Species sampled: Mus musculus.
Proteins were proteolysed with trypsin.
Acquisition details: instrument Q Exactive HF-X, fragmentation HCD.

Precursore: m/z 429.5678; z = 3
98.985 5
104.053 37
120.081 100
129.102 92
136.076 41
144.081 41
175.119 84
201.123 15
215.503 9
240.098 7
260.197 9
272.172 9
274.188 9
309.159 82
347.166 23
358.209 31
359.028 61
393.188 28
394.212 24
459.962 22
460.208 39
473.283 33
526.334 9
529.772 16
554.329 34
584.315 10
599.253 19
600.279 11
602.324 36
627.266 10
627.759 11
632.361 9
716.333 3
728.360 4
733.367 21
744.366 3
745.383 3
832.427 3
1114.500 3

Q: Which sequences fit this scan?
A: KATGPVMEQAVR (99%)

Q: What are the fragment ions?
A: y1+ at 175.119, imm. M at 104.053, y5+ at 602.324, b6+ at 554.329, y4+ at 473.283, b4+ at 358.209, y6+ at 733.367, y5-H2O+ at 584.315, a6+ at 526.334, y2+ at 274.188, y6-NH3+ at 716.333, y7+ at 832.427